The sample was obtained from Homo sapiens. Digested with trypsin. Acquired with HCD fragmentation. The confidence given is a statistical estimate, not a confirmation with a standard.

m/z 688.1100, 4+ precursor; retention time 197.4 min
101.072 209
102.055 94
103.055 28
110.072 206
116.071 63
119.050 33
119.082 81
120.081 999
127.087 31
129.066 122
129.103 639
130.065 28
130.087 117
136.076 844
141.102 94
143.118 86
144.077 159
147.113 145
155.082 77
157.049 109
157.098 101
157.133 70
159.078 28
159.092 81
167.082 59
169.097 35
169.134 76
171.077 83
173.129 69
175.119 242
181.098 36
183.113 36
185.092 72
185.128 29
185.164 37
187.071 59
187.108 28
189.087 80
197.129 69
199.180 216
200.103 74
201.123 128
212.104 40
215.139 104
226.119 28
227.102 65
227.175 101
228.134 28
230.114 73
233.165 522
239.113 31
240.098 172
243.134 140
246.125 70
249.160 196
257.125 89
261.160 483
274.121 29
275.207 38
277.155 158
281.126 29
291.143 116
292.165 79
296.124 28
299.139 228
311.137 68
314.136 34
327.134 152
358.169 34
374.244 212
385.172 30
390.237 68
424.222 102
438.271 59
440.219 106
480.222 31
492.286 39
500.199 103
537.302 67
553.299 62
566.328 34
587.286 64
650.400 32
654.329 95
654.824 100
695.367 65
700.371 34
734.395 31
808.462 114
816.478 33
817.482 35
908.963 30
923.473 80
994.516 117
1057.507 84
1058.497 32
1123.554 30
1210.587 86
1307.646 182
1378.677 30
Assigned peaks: {"147.11": "y1", "275.21": "y2", "438.27": "y3", "566.33": "y4", "695.37": "y5", "808.46": "y6", "923.47": "y7", "994.52": "y8", "1123.55": "y9", "1210.59": "y10", "1307.65": "y11", "654.33": "y11^2+", "1378.68": "y12", "261.16": "b2", "374.24": "b3", "650.40": "b5", "129.10": "y1-H2O", "130.09": "y1-NH3", "233.17": "a2", "296.12": "int. PSE-H2O", "314.14": "int. PSE", "358.17": "int. TQQ", "385.17": "int. APSE", "390.24": "int. LIY", "440.22": "int. IYY", "500.20": "int. PSEAD", "537.30": "int. FLIY", "553.30": "int. LIYY", "101.07": "immonium Q", "102.06": "immonium E", "120.08": "immonium F", "136.08": "immonium Y", "654.82": "y11^2+ isotope"}
Interpretation: LFLIYYISTQQAPSEADLEQYKK isolated at M+1
Confidence: fairly confident
Modifications: none; Calculated monoisotopic mass: 2747.4058 Da; Explained intensity: 52%; From protein: Sec1 family domain-containing protein 1 (SCFD1, Q8WVM8); Position in protein: 456-478; Protein's organism: Homo sapiens; Order not fixed by the main ion series: L1-F2, I4-Y5, Y6-Q11